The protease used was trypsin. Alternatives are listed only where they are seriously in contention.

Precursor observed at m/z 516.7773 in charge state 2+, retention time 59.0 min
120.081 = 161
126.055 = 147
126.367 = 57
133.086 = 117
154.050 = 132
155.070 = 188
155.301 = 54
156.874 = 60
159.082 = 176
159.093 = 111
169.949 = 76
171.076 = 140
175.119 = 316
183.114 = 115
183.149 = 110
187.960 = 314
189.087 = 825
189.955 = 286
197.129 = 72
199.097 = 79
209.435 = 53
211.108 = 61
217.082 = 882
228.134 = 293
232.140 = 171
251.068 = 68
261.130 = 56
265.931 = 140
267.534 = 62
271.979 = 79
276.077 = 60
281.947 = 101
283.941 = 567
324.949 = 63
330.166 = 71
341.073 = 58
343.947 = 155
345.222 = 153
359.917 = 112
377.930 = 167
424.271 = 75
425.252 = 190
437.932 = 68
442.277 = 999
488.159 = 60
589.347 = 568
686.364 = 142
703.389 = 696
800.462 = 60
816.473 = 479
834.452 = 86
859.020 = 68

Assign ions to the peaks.
y1 +R at 175.119 | y2 +G at 232.140 | y3 +I at 345.222 | y4 +P at 442.277 | y5 +F at 589.347 | y6 +N at 703.389 | y7 +L at 816.473 | b2 +SE at 217.082 | b3 +L at 330.166 | y4-NH3 at 425.252 | y6-NH3 at 686.364 | a2 at 189.087 | int. LN at 228.134 | imm(F) at 120.081

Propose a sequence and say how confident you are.
SELNFPIGR
Confidence: firm
Also possible: none close

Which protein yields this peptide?
ubiquitinyl hydrolase 1 (PTSG_07883, F2UGL5, Salpingoeca rosetta), residues 2950 to 2958.

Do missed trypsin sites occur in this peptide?
No site was missed.